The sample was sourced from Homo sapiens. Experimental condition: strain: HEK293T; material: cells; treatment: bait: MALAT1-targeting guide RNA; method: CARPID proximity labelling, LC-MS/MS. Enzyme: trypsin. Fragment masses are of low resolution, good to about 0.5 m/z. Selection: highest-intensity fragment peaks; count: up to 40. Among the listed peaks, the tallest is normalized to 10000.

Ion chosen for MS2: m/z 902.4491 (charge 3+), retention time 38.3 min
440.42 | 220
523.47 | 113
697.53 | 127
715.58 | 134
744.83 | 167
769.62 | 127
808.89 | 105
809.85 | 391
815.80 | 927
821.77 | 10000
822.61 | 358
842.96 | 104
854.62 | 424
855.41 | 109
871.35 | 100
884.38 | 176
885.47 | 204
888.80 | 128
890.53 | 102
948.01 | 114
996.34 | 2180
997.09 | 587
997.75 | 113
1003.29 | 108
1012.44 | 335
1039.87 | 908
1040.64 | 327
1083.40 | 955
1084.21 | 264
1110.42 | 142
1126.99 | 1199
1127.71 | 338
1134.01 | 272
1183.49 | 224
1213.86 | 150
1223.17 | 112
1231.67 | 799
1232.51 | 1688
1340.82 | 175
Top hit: GSVPLSSSPPATHFPDETEITN[Deamidated]PVPK 80%
Neutral mass: 2704.325 Da
Marked peaks:
440.42 | 220 y4+
523.47 | 113 n/a
697.53 | 127 n/a
715.58 | 134 n/a
744.83 | 167 n/a
769.62 | 127 n/a
808.89 | 105 n/a
809.85 | 391 n/a
815.80 | 927 y23-H2O+++ or y23-NH3+++
821.77 | 10000 y23+++
822.61 | 358 n/a
842.96 | 104 n/a
854.62 | 424 n/a
855.41 | 109 n/a
871.35 | 100 n/a
884.38 | 176 n/a
885.47 | 204 n/a
888.80 | 128 n/a
890.53 | 102 n/a
948.01 | 114 n/a
996.34 | 2180 y18++
997.09 | 587 n/a
997.75 | 113 n/a
1003.29 | 108 n/a
1012.44 | 335 n/a
1039.87 | 908 y19++
1040.64 | 327 n/a
1083.40 | 955 y20++
1084.21 | 264 n/a
1110.42 | 142 n/a
1126.99 | 1199 y21++
1127.71 | 338 n/a
1134.01 | 272 b22++
1183.49 | 224 y22++
1213.86 | 150 n/a
1223.17 | 112 n/a
1231.67 | 799 n/a
1232.51 | 1688 n/a
1340.82 | 175 n/a